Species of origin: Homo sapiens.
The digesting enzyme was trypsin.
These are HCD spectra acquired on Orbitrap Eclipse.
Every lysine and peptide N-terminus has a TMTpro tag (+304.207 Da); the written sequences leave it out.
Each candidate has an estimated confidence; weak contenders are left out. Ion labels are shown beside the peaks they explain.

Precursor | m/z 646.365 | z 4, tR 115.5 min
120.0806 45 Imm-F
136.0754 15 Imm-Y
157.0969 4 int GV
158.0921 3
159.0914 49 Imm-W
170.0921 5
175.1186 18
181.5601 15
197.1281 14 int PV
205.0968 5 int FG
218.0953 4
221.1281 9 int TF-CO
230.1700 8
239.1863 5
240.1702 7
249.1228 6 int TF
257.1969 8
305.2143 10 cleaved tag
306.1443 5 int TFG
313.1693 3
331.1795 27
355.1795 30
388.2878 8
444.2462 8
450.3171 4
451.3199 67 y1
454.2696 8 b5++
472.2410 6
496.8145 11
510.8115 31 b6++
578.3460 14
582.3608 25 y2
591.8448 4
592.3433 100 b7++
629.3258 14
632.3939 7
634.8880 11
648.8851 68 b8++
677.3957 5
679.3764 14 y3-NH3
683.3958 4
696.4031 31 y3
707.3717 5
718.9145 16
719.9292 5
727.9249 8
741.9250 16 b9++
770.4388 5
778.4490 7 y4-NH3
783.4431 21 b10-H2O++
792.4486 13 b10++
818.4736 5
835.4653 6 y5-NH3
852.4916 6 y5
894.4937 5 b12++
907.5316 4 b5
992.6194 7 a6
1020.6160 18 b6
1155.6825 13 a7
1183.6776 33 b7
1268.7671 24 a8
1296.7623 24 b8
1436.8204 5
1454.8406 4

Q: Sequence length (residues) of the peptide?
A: Number of residues: 16.

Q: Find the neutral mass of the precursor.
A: 2581.431 Da; that is (m/z − 1.00728) times 4.

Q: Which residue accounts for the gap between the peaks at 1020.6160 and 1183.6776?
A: The gap is 163.0616, which matches tyrosine (Y), residue mass 163.0633.

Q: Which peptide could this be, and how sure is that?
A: RPVYSLYIWTFGVNMK
Est. probability: 0.99

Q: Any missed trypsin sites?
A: The peptide contains none.

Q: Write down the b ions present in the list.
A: b5, b6, b7, b8, b9, b10 and b12.

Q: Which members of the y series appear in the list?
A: y1, y2, y3 and y5.

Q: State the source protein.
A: Phosphatidylserine decarboxylase proenzyme, mitochondrial (PISD, Q9UG56), residues 137 to 152.